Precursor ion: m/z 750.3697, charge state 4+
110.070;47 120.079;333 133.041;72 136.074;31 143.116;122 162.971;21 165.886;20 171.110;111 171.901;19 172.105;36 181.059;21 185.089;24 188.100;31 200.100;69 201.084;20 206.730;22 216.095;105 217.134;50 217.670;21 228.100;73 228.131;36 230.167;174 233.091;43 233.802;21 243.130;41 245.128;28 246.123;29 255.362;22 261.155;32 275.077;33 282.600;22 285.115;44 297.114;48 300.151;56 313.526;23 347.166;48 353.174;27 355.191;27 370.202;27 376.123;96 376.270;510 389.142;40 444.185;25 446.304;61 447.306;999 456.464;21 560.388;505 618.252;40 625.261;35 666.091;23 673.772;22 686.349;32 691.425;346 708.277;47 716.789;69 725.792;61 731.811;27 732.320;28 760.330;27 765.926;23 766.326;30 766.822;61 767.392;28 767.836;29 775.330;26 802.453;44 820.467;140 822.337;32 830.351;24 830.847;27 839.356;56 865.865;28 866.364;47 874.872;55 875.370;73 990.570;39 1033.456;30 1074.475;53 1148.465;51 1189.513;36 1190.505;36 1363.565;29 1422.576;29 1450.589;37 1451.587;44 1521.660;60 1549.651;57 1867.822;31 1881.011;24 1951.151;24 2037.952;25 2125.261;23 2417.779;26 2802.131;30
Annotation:
  376.270 y1
  447.306 y2
  560.388 y3
  691.425 y4
  820.467 y5
  990.570 y7
  216.095 b2
  376.123 b3
  1148.465 b9
  625.261 b10²⁺
  1450.589 b12
  725.792 b12²⁺
  1549.651 b13
  775.330 b13²⁺
  839.356 b14²⁺
  874.872 b15²⁺
  1033.456 b18²⁺
  802.453 y5-H2O
  673.772 b11-NH3²⁺
  716.789 b12-H2O²⁺
  766.326 b13-H2O²⁺
  766.822 b13-NH3²⁺
  830.351 b14-H2O²⁺
  830.847 b14-NH3²⁺
  865.865 b15-H2O²⁺
  866.364 b15-NH3²⁺
  188.100 a2
  1521.660 a13
  143.116 int. LG-CO
  171.110 int. LG
  172.105 int. QA-CO
  200.100 int. QA
  217.134 int. ML-CO
  228.131 int. VQ
  243.130 int. LE
  245.128 int. ML
  261.155 int. FL
  275.077 int. NC[Carbamidomethyl]
  300.151 int. GLE
  347.166 int. QAF
  389.142 int. C[Carbamidomethyl]LD
  120.079 F immonium
  133.041 C(cam) immonium
  230.167 intact tag
  875.370 b15²⁺ 13C
  1451.587 b12 13C
Ranked matches:
* TNC[Carbamidomethyl]LDC[Carbamidomethyl]LDRTNSVQAFLGLEMLAK[TMT6plex], confident
Theoretical neutral mass: 2997.4925 Da | Error: -14.3 ppm | Explained intensity: 77% | Precursor neutral mass: 2997.450 Da

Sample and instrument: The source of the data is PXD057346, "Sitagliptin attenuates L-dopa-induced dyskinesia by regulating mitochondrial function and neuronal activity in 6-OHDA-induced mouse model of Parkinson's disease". Derived from Mus musculus. Experimental condition: run type: fraction series; material: striatum; mixed conditions: vehicle + L-dopa and sitagliptin + L-dopa; fraction: fraction 09. The peptides result from digestion with trypsin. The fragmentation method was HCD, and the measurements were made on Orbitrap Exploris 240.